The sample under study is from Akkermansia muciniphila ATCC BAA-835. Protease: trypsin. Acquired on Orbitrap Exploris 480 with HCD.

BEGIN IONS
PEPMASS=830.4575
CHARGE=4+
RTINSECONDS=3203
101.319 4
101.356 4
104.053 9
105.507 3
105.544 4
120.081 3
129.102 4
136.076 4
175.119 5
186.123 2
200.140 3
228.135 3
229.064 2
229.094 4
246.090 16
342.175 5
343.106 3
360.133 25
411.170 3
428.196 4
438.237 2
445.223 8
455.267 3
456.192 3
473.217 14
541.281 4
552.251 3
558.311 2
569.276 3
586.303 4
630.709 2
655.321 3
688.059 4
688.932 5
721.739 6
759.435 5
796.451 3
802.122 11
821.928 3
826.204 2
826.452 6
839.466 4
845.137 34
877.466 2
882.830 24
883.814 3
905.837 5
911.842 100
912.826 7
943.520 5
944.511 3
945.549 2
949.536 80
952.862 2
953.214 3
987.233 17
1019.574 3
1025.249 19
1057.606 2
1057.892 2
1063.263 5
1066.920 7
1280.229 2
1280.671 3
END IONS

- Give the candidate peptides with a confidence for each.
  - MNNLLSIEQLTGDEIRDLLALGHRLKAER [99%]

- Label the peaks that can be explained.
  104.05 → imm. M
175.12 → y1
200.14 → KA internal
228.14 → NL internal
229.06 → b2-NH3
229.09 → NN internal
246.09 → b2
343.11 → b3-NH3
360.13 → b3
445.22 → a4
455.27 → y7 2+
456.19 → b4-NH3
473.22 → b4
558.31 → a5
569.28 → b5-NH3
586.30 → b5
630.71 → y16 3+
655.32 → b6-H2O
688.06 → y18 3+
688.93 → y12 2+
721.74 → y19 3+
759.44 → y20 3+
802.12 → y21 3+
826.20 → parent-NH3 4+
826.45 → parent-NH3 4+ 13C
845.14 → y22 3+
882.83 → y23 3+
911.84 → y24 3+
945.55 → y16 2+
949.54 → y25 3+
987.23 → y26 3+
1025.25 → y27 3+
1063.26 → y28 3+

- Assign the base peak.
  Ion y24 3+ is the peak at m/z 911.842: the last 24 residues (SIEQLTGDEIRDLLALGHRLKAER), charge 3+.

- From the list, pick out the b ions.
  b2, b3, b4 and b5.

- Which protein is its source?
  Ornithine carbamoyltransferase (arcB, B2UML6), residues 1 to 29.

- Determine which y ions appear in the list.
  y1, y7, y12, y16, y18, y19, y20, y21, y22, y23, y24, y25, y26, y27 and y28.